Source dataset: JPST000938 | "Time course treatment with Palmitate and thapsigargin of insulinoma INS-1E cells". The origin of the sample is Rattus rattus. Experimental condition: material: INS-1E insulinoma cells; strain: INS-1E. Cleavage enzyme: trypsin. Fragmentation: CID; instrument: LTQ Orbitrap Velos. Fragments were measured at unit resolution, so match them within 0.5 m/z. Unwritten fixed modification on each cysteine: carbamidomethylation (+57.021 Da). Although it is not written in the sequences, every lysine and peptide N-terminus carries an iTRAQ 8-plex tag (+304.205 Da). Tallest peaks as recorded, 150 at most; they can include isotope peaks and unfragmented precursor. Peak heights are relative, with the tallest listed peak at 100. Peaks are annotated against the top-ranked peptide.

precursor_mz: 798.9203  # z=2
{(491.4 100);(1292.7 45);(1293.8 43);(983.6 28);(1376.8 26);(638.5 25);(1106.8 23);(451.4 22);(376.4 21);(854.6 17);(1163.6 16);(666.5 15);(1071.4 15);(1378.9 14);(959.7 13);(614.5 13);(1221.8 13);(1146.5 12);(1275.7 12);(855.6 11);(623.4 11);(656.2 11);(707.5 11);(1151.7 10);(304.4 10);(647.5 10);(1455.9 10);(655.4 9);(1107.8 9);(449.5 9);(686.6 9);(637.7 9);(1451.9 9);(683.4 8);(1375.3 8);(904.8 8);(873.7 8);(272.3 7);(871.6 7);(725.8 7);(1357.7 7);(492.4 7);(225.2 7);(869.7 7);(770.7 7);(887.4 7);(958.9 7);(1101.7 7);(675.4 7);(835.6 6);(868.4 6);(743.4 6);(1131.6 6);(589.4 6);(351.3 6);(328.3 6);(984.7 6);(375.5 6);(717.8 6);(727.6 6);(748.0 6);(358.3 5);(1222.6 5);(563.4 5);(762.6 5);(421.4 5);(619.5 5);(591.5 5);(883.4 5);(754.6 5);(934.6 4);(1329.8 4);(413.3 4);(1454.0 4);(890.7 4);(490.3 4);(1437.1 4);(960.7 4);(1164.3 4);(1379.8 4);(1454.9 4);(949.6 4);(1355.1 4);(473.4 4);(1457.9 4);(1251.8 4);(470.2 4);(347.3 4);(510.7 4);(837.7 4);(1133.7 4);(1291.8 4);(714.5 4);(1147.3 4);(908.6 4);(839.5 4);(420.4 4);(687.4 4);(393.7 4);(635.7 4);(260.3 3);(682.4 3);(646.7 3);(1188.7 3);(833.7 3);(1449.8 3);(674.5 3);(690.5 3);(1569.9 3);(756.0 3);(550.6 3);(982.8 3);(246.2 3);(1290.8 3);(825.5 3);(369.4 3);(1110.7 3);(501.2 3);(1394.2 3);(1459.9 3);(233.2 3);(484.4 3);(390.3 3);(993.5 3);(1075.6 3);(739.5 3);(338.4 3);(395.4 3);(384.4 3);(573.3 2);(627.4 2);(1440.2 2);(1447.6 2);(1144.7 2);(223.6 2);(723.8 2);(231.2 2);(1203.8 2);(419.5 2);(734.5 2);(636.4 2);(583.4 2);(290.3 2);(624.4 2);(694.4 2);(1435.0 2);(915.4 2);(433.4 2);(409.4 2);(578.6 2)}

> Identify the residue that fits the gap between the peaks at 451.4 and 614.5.
Taking the difference yields 163.1, in agreement with tyrosine (Y), residue mass 163.1.

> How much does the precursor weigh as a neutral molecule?
It comes to 1595.826 Da, via (m/z − 1.00728) × 2.

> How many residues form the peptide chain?
Peptide length = 8 residues.

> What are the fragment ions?
b1 = 376.4; y1-H2O = 433.4; y1 = 451.4; b2-H2O = 473.4; b2 = 491.4; b2 iso1 = 492.4; y2 = 614.5; b3 = 638.5; b4-H2O = 707.5; b5 = 854.6; y5 = 959.7; y5 iso1 = 960.7; b6 = 983.6; b6 iso1 = 984.7; y6 = 1106.8; y6 iso1 = 1107.8; b7 = 1146.5; b7 iso1 = 1147.3; y7-H2O = 1203.8; y7 = 1221.8; y7 iso1 = 1222.6

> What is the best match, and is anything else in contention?
ADFSEEYK - 0.99

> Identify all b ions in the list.
b1, b2, b3, b5, b6 and b7.